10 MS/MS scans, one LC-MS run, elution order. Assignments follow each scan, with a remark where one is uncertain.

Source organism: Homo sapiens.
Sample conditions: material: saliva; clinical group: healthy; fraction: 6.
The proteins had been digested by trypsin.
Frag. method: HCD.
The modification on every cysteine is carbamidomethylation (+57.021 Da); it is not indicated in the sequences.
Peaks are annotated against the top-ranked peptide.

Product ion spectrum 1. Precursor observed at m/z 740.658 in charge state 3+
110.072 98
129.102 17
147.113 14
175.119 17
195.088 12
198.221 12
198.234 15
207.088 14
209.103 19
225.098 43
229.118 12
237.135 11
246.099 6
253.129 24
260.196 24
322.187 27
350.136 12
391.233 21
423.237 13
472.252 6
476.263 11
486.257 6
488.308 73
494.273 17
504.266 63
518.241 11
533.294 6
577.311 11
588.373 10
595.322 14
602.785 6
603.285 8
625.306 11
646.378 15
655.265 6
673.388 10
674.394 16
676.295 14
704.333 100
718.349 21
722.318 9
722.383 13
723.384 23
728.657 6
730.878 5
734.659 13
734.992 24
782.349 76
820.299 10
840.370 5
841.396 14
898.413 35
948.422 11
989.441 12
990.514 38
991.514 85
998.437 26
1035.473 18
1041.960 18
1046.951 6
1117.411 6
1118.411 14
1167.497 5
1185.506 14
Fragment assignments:
175.119,y1 +R
704.333,y8
841.396,y9 +H
898.413,y10 +G
1035.473,y11 +H
518.241,y11^2+
625.306,y13^2+ +TI
840.370,y17^2+
998.437,y20^2+ +TSQ
1041.960,y21^2+ +S
225.098,b2 +HS
1185.506,b11
989.441,y20-H2O^2+
207.088,b2-H2O
1167.497,b11-H2O
734.659,p-H2O^3+
734.992,p-NH3^3+
110.072,immonium H
Peptide call: HSTSQEGQ[Deamidated]DTIHGHPGSSSGGR
Certainty: leaning, 80%
Alternatives: HSTSQ[Deamidated]EGQDTIHGHPGSSSGGR [doubtful, 10%]
Too few site-determining ions to place the modification firmly.

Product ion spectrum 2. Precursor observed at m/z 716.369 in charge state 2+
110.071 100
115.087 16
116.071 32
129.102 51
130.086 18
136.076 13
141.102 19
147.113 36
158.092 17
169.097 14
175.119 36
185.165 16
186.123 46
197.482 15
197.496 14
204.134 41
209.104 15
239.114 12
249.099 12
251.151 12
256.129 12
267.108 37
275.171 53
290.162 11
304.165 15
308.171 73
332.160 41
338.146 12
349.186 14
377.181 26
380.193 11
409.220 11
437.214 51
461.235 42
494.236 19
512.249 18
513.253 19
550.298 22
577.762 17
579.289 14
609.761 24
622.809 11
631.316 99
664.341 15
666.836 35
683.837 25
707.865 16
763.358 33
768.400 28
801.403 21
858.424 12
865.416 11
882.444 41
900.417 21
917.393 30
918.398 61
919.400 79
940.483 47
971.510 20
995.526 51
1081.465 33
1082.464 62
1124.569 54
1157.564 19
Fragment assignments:
147.113,y1 +K
204.134,y2 +G
275.171,y3 +A
461.235,y5 +GQ[Deamidated]
768.400,y8 +HGI
882.444,y9 +N
995.526,y10 +I
1124.569,y11 +E
631.316,y12^2+ +H
666.836,y13^2+ +A
308.171,b3 +VAH
437.214,b4 +E
550.298,b5 +I
664.341,b6 +N
801.403,b7 +H
858.424,b8 +G
971.510,b9 +I
1157.564,b11 +GQ[Deamidated]
579.289,b11^2+
129.102,y1-H2O
130.086,y1-NH3
186.123,y2-H2O
865.416,y9-NH3
622.809,y12-NH3^2+
290.162,b3-H2O
409.220,a4
209.104,int. AH
239.114,int. HE-CO
249.099,int. HE-H2O
267.108,int. HE
338.146,int. AHE
380.193,int. HEI
494.236,int. HEIN
110.071,immonium H
Peptide call: VAHEINHGIGQ[Deamidated]AGK
Certainty: confident, 99%
Alternatives: none

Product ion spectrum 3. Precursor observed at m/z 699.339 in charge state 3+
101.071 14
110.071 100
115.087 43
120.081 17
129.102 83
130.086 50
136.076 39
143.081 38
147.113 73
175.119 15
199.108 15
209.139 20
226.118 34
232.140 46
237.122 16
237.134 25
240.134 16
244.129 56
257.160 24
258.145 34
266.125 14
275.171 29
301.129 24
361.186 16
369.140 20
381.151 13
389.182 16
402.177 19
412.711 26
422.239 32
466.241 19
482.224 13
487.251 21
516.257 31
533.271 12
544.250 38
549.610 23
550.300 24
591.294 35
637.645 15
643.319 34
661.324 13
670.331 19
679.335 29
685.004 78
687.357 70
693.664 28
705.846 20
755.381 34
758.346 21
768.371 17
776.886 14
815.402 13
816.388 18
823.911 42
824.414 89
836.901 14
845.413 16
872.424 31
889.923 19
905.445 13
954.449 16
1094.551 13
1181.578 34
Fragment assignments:
147.113,y1 +K
275.171,y2 +Q
422.239,y3 +F
550.300,y4 +Q
687.357,y5 +H
824.414,y6 +H
412.711,y6^2+
1094.551,y9 +GNV
1181.578,y10 +S
591.294,y10^2+
776.886,y13^2+ +VDR[Deamidated]
845.413,y14^2+ +H
143.081,b2 +AA
244.129,b3 +T
544.250,b5 +YH
643.319,b6 +V
758.346,b7 +D
129.102,y1-H2O
130.086,y1-NH3
257.160,y2-H2O
258.145,y2-NH3
533.271,y4-NH3
670.331,y5-NH3
661.324,y11-NH3^2+
768.371,y13-NH3^2+
836.901,y14-NH3^2+
226.118,b3-H2O
389.182,b4-H2O
115.087,a2
516.257,a5
693.664,p-NH3^3+
209.139,int. HV-CO
237.134,int. HV
266.125,int. HQ
301.129,int. YH
402.177,int. TYH
101.071,immonium Q
110.071,immonium H
120.081,immonium F
136.076,immonium Y
Peptide call: AATYHVDR[Deamidated]SGNVHHQFQK
Certainty: leaning, 65%
Alternatives: AATYHVDRSGN[Deamidated]VHHQFQK [doubtful, 35%]
Too few site-determining ions to place the modification firmly.

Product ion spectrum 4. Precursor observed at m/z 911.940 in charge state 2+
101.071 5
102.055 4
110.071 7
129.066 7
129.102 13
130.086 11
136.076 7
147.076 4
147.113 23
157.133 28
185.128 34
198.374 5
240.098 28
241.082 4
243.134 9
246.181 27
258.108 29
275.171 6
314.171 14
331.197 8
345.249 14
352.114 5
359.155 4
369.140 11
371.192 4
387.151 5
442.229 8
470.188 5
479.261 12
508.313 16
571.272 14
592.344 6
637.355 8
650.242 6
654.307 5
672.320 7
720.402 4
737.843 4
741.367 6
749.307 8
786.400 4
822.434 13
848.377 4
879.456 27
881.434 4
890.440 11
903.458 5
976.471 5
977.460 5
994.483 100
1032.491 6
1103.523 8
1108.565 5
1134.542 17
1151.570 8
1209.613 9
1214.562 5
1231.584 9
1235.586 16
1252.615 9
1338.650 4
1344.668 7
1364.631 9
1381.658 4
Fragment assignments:
147.113,y1 +K
246.181,y2 +V
345.249,y3 +V
508.313,y4 +Y
637.355,y5 +E
822.434,y7 +GQ
879.456,y8 +G
994.483,y9 +D
1151.570,y10 +R[Deamidated]
1252.615,y11 +T
1381.658,y12 +E
185.128,b2 +AL
314.171,b3 +E
442.229,b4 +Q
571.272,b5 +E
672.320,b6 +T
129.102,y1-H2O
130.086,y1-NH3
976.471,y9-H2O
977.460,y9-NH3
1134.542,y10-NH3
1235.586,y11-NH3
1364.631,y12-NH3
654.307,b6-H2O
157.133,a2
240.098,int. EQ-H2O
243.134,int. LE
258.108,int. EQ
359.155,int. QET
369.140,int. EQE-H2O
371.192,int. LEQ
387.151,int. EQE
101.071,immonium Q
102.055,immonium E
136.076,immonium Y
Peptide call: ALEQETR[Deamidated]DGGQEYVVK
Certainty: confident, 99%
Alternatives: none

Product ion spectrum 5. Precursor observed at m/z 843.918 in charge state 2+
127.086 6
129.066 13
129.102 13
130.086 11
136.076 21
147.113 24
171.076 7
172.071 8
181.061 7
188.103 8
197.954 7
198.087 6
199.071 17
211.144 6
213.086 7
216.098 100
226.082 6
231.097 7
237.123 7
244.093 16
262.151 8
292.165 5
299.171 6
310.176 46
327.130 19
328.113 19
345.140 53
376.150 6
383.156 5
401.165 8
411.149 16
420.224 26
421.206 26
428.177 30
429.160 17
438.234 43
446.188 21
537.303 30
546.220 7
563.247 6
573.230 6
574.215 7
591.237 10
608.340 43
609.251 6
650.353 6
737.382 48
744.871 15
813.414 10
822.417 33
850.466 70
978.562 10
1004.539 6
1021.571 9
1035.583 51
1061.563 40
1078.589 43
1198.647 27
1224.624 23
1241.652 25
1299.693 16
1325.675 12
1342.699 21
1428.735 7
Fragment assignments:
147.113,y1 +K
310.176,y2 +Y
438.234,y3 +Q
537.303,y4 +V
608.340,y5 +A
737.382,y6 +E
850.466,y7 +L
1021.571,y8 +K[Carbamyl]
1078.589,y9 +G
1241.652,y10 +Y
1342.699,y11 +T
216.098,b2 +TN
345.140,b3 +E
446.188,b4 +T
609.251,b5 +Y
129.102,y1-H2O
130.086,y1-NH3
292.165,y2-H2O
420.224,y3-H2O
421.206,y3-NH3
1004.539,y8-NH3
1061.563,y9-NH3
1224.624,y10-NH3
1325.675,y11-NH3
198.087,b2-H2O
199.071,b2-NH3
327.130,b3-H2O
328.113,b3-NH3
428.177,b4-H2O
429.160,b4-NH3
591.237,b5-H2O
188.103,a2
213.086,int. ET-H2O
226.082,int. NE-H2O
231.097,int. ET
244.093,int. NE
299.171,int. AVQ
136.076,immonium Y
Peptide call: TNETYGK[Carbamyl]LEAVQYK
Certainty: confident, 99%
Alternatives: none

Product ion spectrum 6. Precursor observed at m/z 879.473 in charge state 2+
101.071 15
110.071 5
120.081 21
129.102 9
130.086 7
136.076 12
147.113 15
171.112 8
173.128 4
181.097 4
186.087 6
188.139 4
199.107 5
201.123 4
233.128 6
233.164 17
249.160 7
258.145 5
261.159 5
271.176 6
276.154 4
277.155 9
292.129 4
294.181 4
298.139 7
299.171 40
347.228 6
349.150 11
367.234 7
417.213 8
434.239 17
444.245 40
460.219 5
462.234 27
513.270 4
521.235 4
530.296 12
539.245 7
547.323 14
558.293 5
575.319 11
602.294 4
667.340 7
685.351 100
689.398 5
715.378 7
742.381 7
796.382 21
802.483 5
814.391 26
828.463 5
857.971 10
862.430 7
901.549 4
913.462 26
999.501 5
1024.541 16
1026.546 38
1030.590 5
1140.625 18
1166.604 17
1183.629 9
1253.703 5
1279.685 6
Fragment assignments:
147.113,y1 +K
276.154,y2 +E
444.245,y4 +PA
685.351,y7 +PGS
814.391,y8 +E
913.462,y9 +V
1026.546,y10 +L
1183.629,y11 +R[Deamidated]
171.112,b2 +LG
299.171,b3 +Q
462.234,b4 +Y
575.319,b5 +I
129.102,y1-H2O
130.086,y1-NH3
258.145,y2-H2O
513.270,y5-H2O
667.340,y7-H2O
796.382,y8-H2O
1166.604,y11-NH3
1279.685,y12-NH3
558.293,b5-NH3
715.378,b6-NH3
828.463,b7-NH3
271.176,a3
434.239,a4
547.323,a5
186.087,int. GQ
249.160,int. YI-CO
277.155,int. YI
292.129,int. QY
298.139,int. PAE
349.150,int. GQY
539.245,int. PGSPAE
101.071,immonium Q
136.076,immonium Y
Peptide call: LGQYIR[Deamidated]LVEPGSPAEK
Certainty: confident, 99%
Alternatives: none

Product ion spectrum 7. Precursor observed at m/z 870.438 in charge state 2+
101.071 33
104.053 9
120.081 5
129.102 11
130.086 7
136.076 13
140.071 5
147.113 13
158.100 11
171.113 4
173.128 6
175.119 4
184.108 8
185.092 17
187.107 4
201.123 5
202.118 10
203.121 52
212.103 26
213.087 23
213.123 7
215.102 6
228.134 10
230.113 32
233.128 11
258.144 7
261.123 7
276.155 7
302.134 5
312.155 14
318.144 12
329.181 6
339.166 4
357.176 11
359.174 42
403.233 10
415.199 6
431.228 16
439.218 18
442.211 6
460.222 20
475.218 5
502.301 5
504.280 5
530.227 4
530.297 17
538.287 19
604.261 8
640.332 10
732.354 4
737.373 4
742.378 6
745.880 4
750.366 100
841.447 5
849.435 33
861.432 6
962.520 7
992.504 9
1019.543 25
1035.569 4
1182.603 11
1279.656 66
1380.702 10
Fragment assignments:
147.113,y1 +K
276.155,y2 +E
439.218,y3 +Y
538.287,y4 +V
750.366,y6 +PD
849.435,y7 +V
962.520,y8 +I
1019.543,y9 +G
1182.603,y10 +Y
1279.656,y11 +P
640.332,y11^2+
1380.702,y12 +T
359.174,b3 +MVQ
460.222,b4 +T
129.102,y1-H2O
130.086,y1-NH3
258.144,y2-H2O
732.354,y6-H2O
745.880,y13-H2O^2+
442.211,b4-H2O
203.121,a2
861.432,p-NH3^2+
171.113,int. GI
185.092,int. PD-CO
187.107,int. DV-CO
202.118,int. QT-CO
212.103,int. QT-H2O
213.087,int. PD
215.102,int. DV
228.134,int. VQ
230.113,int. QT
233.128,int. PY-CO
261.123,int. PY
312.155,int. VPD
318.144,int. PYG
329.181,int. VQT
431.228,int. PYGI
475.218,int. PDVY
530.297,int. PYGIV
604.261,int. PDVYE
101.071,immonium Q
104.053,immonium M
136.076,immonium Y
Peptide call: MVQTPYGIVPDVYEK via the M+1 peak
Certainty: fairly confident, 90%
Alternatives: none

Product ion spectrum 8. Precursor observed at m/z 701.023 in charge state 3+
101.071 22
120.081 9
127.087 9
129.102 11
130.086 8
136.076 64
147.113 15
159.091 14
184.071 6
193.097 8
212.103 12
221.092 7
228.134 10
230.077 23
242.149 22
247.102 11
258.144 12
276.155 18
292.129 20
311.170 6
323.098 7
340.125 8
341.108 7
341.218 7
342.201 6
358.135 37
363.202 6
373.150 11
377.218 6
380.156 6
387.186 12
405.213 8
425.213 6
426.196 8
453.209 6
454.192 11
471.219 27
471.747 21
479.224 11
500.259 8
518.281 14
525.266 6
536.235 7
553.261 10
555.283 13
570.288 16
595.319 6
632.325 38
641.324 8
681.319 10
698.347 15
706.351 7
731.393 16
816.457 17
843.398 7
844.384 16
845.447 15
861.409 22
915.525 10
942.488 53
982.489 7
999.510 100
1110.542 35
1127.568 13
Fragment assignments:
147.113,y1 +K
276.155,y2 +E
518.281,y4 +LE
632.325,y5 +N
731.393,y6 +V
942.488,y8 +PN
471.747,y8^2+
999.510,y9 +G
500.259,y9^2+
1127.568,y10 +Q
230.077,b2 +NN[Deamidated]
358.135,b3 +Q
471.219,b4 +L
570.288,b5 +V
641.324,b6 +A
698.347,b7 +G
861.409,b8 +Y
129.102,y1-H2O
130.086,y1-NH3
258.144,y2-H2O
387.186,y3-H2O
982.489,y9-NH3
1110.542,y10-NH3
555.283,y10-H2O^2+
340.125,b3-H2O
341.108,b3-NH3
453.209,b4-H2O
454.192,b4-NH3
553.261,b5-NH3
681.319,b7-NH3
843.398,b8-H2O
844.384,b8-NH3
193.097,int. GY-CO
212.103,int. PN
221.092,int. GY
228.134,int. NL
242.149,int. QL
292.129,int. AGY
311.170,int. PNV
341.218,int. QLV
405.213,int. YLQ
425.213,int. PNVN
101.071,immonium Q
136.076,immonium Y
Peptide call: NN[Deamidated]QLVAGYLQGPNVNLEEK
Certainty: fairly confident, 85%
Alternatives: N[Deamidated]NQLVAGYLQGPNVNLEEK [doubtful, 15%]
Too few site-determining ions to place the modification firmly.

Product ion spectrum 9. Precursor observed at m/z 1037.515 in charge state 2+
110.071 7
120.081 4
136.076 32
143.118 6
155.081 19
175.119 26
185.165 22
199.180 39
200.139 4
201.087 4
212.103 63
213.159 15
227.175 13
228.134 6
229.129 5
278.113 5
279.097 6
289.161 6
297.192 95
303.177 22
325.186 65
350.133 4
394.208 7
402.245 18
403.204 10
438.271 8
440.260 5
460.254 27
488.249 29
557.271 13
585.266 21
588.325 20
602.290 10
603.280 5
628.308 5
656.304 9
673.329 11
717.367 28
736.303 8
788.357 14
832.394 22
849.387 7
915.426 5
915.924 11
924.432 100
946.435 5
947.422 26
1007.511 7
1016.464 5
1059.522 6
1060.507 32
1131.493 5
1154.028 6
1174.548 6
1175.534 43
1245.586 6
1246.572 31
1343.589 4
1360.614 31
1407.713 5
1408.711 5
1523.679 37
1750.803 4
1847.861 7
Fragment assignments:
175.119,y1 +R
303.177,y2 +Q
402.245,y3 +V
588.325,y4 +W
717.367,y5 +E
832.394,y6 +D
947.422,y7 +N[Deamidated]
1060.507,y8 +L
1175.534,y9 +D
1246.572,y10 +A
1360.614,y11 +N
1523.679,y12 +Y
1750.803,y15 +GGI
1847.861,y16 +P
924.432,y16^2+
227.175,b2 +II
438.271,b5 +PGG
1343.589,y11-NH3
915.426,y16-H2O^2+
915.924,y16-NH3^2+
199.180,a2
155.081,int. PG
200.139,int. VQ-CO
212.103,int. PGG
228.134,int. VQ
278.113,int. YN
325.186,int. IPGG
488.249,int. PGGIY
602.290,int. PGGIYN
136.076,immonium Y
Peptide call: IIPGGIYNADLN[Deamidated]DEWVQR
Certainty: fairly confident, 95%
Alternatives: none

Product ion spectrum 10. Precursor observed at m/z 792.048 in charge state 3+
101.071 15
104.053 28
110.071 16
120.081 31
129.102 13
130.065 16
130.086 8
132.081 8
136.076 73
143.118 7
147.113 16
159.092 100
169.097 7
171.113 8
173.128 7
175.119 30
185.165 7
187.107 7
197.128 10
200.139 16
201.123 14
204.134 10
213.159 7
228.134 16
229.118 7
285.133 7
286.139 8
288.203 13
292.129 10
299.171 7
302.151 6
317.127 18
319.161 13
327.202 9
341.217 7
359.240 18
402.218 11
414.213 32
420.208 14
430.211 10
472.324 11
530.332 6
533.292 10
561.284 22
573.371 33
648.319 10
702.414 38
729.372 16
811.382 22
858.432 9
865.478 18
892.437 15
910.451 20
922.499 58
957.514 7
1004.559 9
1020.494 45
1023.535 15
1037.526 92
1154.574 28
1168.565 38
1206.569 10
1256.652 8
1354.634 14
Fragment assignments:
175.119,y1 +R
288.203,y2 +L
359.240,y3 +A
472.324,y4 +L
573.371,y5 +T
702.414,y6 +E
865.478,y7 +Y
922.499,y8 +G
1037.526,y9 +D
1168.565,y10 +M
1354.634,y11 +W
414.213,b3 +IYH
561.284,b4 +F
729.372,b6 +PA
892.437,b7 +Y
1020.494,b8 +Q
1206.569,b9 +W
169.097,int. PA
285.133,int. HF
292.129,int. YQ
101.071,immonium Q
104.053,immonium M
110.071,immonium H
120.081,immonium F
136.076,immonium Y
159.092,immonium W
Peptide call: IYHFPAYQWMDGYETLALR
Certainty: confident, 99%
Alternatives: none